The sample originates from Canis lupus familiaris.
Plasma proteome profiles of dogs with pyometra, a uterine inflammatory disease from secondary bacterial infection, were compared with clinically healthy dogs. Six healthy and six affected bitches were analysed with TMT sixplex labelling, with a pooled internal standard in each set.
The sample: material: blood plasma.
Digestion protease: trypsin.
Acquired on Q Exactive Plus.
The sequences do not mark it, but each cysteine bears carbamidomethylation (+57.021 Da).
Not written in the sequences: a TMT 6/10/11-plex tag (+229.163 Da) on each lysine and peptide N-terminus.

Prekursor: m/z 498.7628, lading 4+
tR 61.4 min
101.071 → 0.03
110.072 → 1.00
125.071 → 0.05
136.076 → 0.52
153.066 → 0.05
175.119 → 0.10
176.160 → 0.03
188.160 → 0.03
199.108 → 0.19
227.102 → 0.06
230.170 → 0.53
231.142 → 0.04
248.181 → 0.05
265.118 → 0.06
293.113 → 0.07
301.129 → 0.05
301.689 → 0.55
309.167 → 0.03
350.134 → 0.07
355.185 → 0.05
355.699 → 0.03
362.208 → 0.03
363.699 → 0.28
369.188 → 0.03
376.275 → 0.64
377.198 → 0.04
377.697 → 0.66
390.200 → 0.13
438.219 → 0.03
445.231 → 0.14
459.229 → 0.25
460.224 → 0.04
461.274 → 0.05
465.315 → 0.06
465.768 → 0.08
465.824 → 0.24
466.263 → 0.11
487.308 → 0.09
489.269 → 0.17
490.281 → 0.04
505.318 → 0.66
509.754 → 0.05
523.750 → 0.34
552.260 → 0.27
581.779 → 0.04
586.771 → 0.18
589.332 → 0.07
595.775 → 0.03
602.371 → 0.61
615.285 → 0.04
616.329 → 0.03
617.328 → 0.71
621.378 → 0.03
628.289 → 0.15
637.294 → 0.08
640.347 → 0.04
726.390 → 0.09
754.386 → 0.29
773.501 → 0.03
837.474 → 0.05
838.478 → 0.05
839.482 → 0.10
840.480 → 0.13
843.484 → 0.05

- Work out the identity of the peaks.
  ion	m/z
imm H	110.072
b3	617.328
b4 2+	377.697
y2	505.318
y1	376.275
y3	602.371
y3 2+	301.689
whole tag	230.170
imm Y	136.076
b6 2+	523.750
b4	754.386
b7 2+	552.260
b5 2+	459.229
internal PE-CO	199.108
b8-H2O 2+	586.771
b2	489.269
b1	390.200
y2-H2O	487.308
a4	726.390
b9-H2O 2+	637.294
a3	589.332
internal YE	293.113
internal YEG	350.134
internal PE	227.102
internal YE-CO	265.118
internal HY	301.129
a2	461.274
b8 2+	595.775
imm Q	101.071
a1	362.208

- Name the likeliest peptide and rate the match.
  CVQHYEGSTVPEK, 99%